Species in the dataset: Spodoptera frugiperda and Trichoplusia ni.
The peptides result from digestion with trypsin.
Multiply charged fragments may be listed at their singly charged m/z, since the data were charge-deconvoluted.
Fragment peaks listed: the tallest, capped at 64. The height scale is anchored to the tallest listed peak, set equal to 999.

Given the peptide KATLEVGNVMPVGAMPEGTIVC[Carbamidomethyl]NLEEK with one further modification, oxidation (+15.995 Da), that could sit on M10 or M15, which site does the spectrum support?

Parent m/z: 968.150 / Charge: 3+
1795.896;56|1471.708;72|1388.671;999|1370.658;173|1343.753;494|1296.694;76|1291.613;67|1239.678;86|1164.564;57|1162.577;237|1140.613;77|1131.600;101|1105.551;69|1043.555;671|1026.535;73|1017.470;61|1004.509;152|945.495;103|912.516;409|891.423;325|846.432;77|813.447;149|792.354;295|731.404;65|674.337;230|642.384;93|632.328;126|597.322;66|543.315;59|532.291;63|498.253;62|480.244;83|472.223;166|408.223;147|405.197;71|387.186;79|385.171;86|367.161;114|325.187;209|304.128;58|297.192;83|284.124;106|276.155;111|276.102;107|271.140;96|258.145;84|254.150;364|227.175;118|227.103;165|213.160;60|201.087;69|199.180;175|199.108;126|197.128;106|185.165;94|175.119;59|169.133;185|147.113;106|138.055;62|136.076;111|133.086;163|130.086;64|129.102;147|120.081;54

Result: site M15, KATLEVGNVMPVGAM[Oxidation]PEGTIVC[Carbamidomethyl]NLEEK. Fits M15, not M10: b10 at 1043.555, b11 at 1140.613 and b12 at 1239.678.

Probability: 99%
Fragment annotation: y1-H2O (129.102); y1-NH3 (130.086); y1 (147.113); internal-PV-CO (169.133); internal-IV-CO (185.165); internal-PV (197.128); internal-PE-CO (199.108); internal-IV (213.160); internal-PE (227.103); internal-PVG (254.150); y2-H2O (258.145); internal-VGN (271.140); internal-GAM[Oxidation] (276.102); y2 (276.155); internal-PEG (284.124); internal-PVGA (325.187); internal-PEGT (385.171); y3-H2O (387.186); y3 (405.197); internal-PVGAM[Oxidation] (472.223); internal-PEGTI (498.253); b5 (543.315); internal-PEGTIV (597.322); y5 (632.328); b6 (642.384); y6 (792.354); b8 (813.447); y7 (891.423); b9 (912.516); y8 (1004.509); b10-NH3 (1026.535); b10 (1043.555); y9 (1105.551); b11 (1140.613); y10 (1162.577); b12 (1239.678); y11 (1291.613); b13 (1296.694); y12-H2O (1370.658); y12 (1388.671); y13-CH4SO (1471.708); y17-CH4SO (1795.896)